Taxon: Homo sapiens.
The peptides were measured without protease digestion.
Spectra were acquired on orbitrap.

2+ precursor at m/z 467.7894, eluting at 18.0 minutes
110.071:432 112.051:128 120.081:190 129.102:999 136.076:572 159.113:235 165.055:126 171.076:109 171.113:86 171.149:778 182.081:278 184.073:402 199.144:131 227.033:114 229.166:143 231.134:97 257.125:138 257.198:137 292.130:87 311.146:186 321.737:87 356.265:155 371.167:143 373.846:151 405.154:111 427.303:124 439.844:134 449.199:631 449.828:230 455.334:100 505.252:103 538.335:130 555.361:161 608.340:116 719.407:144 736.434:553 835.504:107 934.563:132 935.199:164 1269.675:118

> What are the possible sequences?
VVKKVAQY
Conf.: firm
Alternative assignments: none

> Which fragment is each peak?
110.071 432 unknown
112.051 128 unknown
120.081 190 unknown
129.102 999 unknown
136.076 572 imm(Y)
159.113 235 unknown
165.055 126 unknown
171.076 109 unknown
171.113 86 unknown
171.149 778 a(2)
182.081 278 y(1)
184.073 402 unknown
199.144 131 b(2)
227.033 114 unknown
229.166 143 unknown
231.134 97 unknown
257.125 138 unknown
257.198 137 unknown
292.130 87 y(2)-H2O
311.146 186 unknown
321.737 87 unknown
356.265 155 int(VKK)
371.167 143 unknown
373.846 151 unknown
405.154 111 unknown
427.303 124 int(KKVA)
439.844 134 unknown
449.199 631 unknown
449.828 230 unknown
455.334 100 b(4)
505.252 103 unknown
538.335 130 unknown
555.361 161 unknown
608.340 116 y(5)
719.407 144 y(6)-NH3
736.434 553 y(6)
835.504 107 y(7)
934.563 132 unknown
935.199 164 unknown
1269.675 118 unknown